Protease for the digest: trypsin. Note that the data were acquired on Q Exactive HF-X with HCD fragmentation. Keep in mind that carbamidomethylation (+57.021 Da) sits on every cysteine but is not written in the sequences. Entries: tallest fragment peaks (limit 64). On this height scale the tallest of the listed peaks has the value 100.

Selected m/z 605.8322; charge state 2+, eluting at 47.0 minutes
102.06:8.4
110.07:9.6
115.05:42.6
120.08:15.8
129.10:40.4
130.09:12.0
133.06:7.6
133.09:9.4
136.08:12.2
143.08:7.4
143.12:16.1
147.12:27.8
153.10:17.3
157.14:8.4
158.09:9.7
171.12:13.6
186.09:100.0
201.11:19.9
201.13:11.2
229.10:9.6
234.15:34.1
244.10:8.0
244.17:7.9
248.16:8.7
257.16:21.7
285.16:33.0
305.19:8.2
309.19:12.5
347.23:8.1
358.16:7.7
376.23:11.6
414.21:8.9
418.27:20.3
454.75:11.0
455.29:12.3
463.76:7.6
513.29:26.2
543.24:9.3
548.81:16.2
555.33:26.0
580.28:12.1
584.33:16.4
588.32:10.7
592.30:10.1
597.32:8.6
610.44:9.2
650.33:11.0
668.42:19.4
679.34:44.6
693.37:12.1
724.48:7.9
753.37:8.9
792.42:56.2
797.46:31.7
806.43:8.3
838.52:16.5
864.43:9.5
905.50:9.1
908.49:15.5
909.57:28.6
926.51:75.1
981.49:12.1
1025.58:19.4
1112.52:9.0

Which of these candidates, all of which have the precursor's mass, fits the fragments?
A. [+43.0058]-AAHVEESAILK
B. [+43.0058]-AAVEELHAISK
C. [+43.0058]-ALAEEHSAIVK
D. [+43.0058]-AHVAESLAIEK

Result: B, [+43.0058]-AAVEELHAISK. Counting the matched b and y ions gives 6 for A, 18 for B, 3 for C and 3 for D.

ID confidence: 90%
Peak assignments:
102.06 imm E
110.07 imm H
115.05 b1
129.10 y1-H2O
130.09 y1-NH3
143.12 int. AV-CO
147.12 y1
158.09 a2
171.12 int. AV
186.09 b2
201.13 int. IS
234.15 y2
257.16 a3
285.16 b3
347.23 y3
414.21 b4
418.27 y4
454.75 y8-H2O++
463.76 y8++
513.29 y9++
543.24 b5
548.81 y10++
555.33 y5
597.32 parent-NH3++
668.42 y6
797.46 y7
864.43 b8
908.49 y8-H2O
926.51 y8
1025.58 y9